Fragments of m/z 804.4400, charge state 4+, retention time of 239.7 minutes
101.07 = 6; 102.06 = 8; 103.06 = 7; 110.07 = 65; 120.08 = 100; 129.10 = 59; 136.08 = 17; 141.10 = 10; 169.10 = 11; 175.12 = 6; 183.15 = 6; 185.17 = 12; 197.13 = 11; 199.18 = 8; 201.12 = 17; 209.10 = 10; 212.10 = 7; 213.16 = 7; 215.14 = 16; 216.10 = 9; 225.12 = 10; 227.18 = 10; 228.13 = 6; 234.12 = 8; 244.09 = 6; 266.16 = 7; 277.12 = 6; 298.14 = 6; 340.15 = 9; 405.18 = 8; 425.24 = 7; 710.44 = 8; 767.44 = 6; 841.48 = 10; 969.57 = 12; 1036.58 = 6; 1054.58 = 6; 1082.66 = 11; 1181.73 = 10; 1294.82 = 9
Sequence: ELDINTDGAVNFQEFLILVIKMGVAAHKK with an M+1 precursor
Probability correct: 60%
Assignments:
101.07: Imm-Q
102.06: a1
110.07: Imm-H
120.08: Imm-F
129.10: y1-H2O
185.17: int(LV-CO)
199.18: int(LI-CO)
209.10: int(AH)
213.16: int(LV)
215.14: a2
216.10: int(NT)
225.12: b2-H2O
227.18: int(LI)
228.13: int(IN)
244.09: int(DGA)
266.16: int(HK)
277.12: int(EF)
340.15: b3-H2O
710.44: y7
841.48: y8
969.57: y9
1082.66: y10
1181.73: y11
1294.82: y12

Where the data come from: The sample was taken from Homo sapiens. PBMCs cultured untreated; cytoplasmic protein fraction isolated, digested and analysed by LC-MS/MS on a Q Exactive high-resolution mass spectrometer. Sample details: material: peripheral blood mononuclear cells; treatment: untreated control; extract: cytoplasmic proteins; method: LC-MS/MS, Q Exactive. Proteins were cut into peptides with trypsin. For these spectra the fragmentation method was HCD.